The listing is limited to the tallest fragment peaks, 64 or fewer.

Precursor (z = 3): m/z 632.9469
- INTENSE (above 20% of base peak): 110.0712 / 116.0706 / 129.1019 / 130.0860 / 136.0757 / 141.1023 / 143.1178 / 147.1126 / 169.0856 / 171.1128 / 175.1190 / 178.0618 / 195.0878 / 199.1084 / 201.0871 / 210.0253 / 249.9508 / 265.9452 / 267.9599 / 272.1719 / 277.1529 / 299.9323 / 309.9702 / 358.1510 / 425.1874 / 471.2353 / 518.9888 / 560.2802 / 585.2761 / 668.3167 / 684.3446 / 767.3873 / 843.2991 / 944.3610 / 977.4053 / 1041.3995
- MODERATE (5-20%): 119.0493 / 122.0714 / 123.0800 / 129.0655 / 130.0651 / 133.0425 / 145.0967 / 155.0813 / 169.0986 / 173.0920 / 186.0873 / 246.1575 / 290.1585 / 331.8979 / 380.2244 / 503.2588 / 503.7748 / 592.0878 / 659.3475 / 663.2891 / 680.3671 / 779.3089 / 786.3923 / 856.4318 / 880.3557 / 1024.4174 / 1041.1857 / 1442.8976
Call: GHYLNVTAPTC[Carbamidomethyl]EEM[Oxidation]MK (confidence 50%); else GHYLNVTAPTC[Carbamidomethyl]EEMM[Oxidation]K (confidence 45%)
Organism: Synechococcus elongatus | Observed mass: 1895.819 Da
Matched peaks, taking the likeliest candidate:
- y8-CH4SO, 977.4053
- b2, 195.0878
- b5, 585.2761
- b3, 358.1510
- immonium Y, 136.0757
- y8, 1041.3995
- immonium H, 110.0712
- b6, 684.3446
- y1, 147.1126
- y1-H2O, 129.1019
- y7, 944.3610
- b7-H2O, 767.3873
- b4, 471.2353
- y6, 843.2991
- y3, 425.1874
- y1-NH3, 130.0860
- y6-CH4SO, 779.3089
- y7-CH4SO, 880.3557
- b8, 856.4318
- immonium C(cam), 133.0425

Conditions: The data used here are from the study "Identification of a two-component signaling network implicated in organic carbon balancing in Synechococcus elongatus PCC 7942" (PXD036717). The biological material was derived from Synechococcus elongatus PCC 7942 = FACHB-805. Recorded for this sample: strain: PCC 7942; material: cells; genotype: sucrose export strain (CscB-SPS); extract: streptavidin-enriched biotinylated proteins; comparison: RpaA-APEX2 bait versus parent strain without fusion. Digestion of the proteins employed trypsin. The instrument used was Q Exactive. Peaks come from MaxQuant's processed lists, in which most multiply charged fragments are given as 1+.